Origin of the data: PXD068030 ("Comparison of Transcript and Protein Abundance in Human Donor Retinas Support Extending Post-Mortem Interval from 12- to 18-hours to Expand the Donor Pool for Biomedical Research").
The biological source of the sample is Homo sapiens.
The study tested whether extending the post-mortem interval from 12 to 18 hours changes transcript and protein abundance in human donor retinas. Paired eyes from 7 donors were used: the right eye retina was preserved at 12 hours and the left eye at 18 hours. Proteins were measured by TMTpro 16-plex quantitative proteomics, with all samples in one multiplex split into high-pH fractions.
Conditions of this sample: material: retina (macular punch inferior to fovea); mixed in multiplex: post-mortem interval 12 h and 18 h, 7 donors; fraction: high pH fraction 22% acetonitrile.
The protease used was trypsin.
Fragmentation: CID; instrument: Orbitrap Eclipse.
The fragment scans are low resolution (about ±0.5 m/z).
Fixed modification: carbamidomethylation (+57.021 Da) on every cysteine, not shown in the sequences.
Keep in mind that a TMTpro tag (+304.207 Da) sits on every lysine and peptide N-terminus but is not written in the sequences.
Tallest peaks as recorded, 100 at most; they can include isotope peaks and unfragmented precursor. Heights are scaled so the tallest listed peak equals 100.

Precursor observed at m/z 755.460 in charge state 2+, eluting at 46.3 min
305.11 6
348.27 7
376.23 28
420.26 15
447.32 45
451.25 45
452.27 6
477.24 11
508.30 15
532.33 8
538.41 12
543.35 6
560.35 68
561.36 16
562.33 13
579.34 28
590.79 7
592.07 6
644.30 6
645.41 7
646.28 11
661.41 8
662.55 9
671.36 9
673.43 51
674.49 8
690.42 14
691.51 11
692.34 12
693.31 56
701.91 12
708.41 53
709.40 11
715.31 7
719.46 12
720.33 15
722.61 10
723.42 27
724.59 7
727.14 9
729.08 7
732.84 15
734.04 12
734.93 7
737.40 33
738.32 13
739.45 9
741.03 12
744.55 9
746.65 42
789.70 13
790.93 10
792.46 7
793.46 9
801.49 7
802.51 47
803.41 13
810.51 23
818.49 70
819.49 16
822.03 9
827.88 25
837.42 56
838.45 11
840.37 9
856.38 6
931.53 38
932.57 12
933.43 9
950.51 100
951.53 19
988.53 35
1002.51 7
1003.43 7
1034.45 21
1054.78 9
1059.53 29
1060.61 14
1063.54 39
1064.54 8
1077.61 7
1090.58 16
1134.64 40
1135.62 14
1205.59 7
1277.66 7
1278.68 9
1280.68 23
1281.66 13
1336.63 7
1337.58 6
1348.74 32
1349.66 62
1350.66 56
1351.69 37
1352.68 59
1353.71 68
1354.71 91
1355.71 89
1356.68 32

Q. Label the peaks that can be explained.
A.
451.25 → y1 +K
579.34 → y2 +Q
708.41 → y3 +E
837.42 → y4 +E
950.51 → y5 +I
1063.54 → y6 +I
1134.64 → y7 +A
376.23 → b1 +A
447.32 → b2 +A
560.35 → b3 +I
673.43 → b4 +I
802.51 → b5 +E
931.53 → b6 +E
1059.53 → b7 +Q
690.42 → y3-H2O
543.35 → b3-NH3
348.27 → a1
532.33 → a3
645.41 → a4
746.65 → parent-H2O^2+
452.27 → y1 isotope
674.49 → b4 isotope
709.40 → y3 isotope
803.41 → b5 isotope
838.45 → y4 isotope
932.57 → b6 isotope
951.53 → y5 isotope
1060.61 → b7 isotope
1064.54 → y6 isotope
1135.62 → y7 isotope

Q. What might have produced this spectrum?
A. AAIIEEQK [0.99]

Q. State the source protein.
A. Coiled-coil domain-containing protein 91 (CCDC91, Q7Z6B0), residues 372 to 379.

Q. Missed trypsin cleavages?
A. Zero missed sites.